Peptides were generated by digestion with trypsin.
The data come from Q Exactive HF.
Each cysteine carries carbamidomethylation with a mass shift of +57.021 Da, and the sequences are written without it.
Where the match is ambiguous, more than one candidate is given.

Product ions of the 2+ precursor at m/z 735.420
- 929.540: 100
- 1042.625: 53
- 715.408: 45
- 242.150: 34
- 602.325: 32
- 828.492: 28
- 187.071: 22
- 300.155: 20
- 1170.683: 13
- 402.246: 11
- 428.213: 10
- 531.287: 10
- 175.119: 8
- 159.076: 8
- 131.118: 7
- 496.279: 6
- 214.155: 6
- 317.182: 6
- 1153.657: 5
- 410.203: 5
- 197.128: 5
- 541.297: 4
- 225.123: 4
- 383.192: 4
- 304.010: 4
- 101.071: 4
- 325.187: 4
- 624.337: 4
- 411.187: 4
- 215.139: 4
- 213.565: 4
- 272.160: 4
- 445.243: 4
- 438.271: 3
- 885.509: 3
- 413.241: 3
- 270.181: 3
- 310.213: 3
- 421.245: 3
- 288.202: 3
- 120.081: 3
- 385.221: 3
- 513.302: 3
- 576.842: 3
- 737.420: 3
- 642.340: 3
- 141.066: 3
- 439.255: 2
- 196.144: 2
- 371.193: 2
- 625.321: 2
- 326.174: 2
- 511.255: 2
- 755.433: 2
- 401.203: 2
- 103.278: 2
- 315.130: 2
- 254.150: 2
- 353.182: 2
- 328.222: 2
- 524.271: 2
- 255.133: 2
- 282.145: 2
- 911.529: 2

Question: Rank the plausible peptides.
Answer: GELQITILAENLR
Confidence: 0.99

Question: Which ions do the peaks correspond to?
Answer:
101.071  Imm-Q
159.076  a2
175.119  y1
187.071  b2
197.128  internal IT-18
214.155  internal LQ-28
215.139  internal IT
242.150  internal LQ
272.160  a3
282.145  b3-18
288.202  y2
300.155  b3
310.213  internal ITI-18
315.130  internal AEN
328.222  internal ITI
353.182  internal ELQ-18
371.193  internal ELQ
385.221  y3-17
402.246  y3
410.203  b4-18
411.187  b4-17
428.213  b4
513.302  y9-17^2+
524.271  b5-17
531.287  y4
541.297  b5
576.842  y10-18^2+
602.325  y5
624.337  b6-18
625.321  b6-17
642.340  b6
715.408  y6
737.420  b7-18
755.433  b7
828.492  y7
911.529  y8-18
929.540  y8
1042.625  y9
1153.657  y10-17
1170.683  y10

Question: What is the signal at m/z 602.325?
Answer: Identity of m/z 602.325: y5 - the last 5 residues (AENLR), charge 1+.

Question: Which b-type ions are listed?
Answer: b2, b3, b4, b5, b6 and b7.

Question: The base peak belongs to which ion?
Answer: For m/z 929.540, the assignment is y8: the last 8 residues (TILAENLR), charge 1+.

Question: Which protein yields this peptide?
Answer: Large ribosomal subunit assembly factor BipA (bipA, A0AAI8QGU6), residues 360 to 372 (other genes whose proteins hold it: 1).